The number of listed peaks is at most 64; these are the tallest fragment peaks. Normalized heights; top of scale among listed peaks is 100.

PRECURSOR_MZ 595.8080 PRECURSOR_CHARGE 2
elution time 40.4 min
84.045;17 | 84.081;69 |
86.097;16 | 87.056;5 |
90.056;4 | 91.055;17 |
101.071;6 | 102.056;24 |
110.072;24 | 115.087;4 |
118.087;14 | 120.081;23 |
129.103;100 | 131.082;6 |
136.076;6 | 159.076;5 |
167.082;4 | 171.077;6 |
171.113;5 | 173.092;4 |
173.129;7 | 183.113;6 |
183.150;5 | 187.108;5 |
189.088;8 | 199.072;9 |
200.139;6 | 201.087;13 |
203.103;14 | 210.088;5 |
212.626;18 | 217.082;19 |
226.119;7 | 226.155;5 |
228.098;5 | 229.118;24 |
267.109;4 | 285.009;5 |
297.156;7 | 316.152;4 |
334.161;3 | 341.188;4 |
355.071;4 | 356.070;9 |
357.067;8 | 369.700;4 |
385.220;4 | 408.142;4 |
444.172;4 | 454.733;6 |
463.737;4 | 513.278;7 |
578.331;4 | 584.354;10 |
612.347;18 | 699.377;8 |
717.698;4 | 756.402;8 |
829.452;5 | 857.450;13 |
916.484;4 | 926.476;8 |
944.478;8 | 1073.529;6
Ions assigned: {"118.087": "y1", "334.161": "y3", "385.220": "b3", "513.278": "b4", "612.347": "b5", "699.377": "b6", "756.402": "b7", "857.450": "b8", "944.478": "b9", "1073.529": "b10", "229.118": "y2-H2O", "316.152": "y3-H2O", "341.188": "b6-H2O(2+)", "369.700": "b7-H2O(2+)", "926.476": "b9-H2O", "463.737": "b9-H2O(2+)", "584.354": "a5", "829.452": "a8", "916.484": "a9", "84.045": "imm. E-H2O", "101.071": "imm. Q", "102.056": "imm. E"}
Putative peptide: REVQVSGTSEV, 99%
Modified residues: none
Calculated mass: 1189.5939 Da
Intensity explained: 29%
Bond coverage: 8 of 10
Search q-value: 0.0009
From protein: Interleukin-1 receptor-associated kinase 1-binding protein 1 (IRAK1BP1, Q5VVH5)
Location: 51-61
Measured neutral mass: 1189.601 Da

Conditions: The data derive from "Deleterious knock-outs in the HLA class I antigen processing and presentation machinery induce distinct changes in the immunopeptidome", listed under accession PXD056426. organism=Homo sapiens. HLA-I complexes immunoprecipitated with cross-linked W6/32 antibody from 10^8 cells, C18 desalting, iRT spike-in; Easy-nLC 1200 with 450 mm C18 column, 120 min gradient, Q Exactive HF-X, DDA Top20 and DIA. Conditions of this sample: strain: HAP1; material: cultured cells; extract: HLA class I immunopeptides (W6/32 immunoprecipitation). Was there a digestion step? No, the peptides were measured without protease treatment. Fragmentation used: HCD.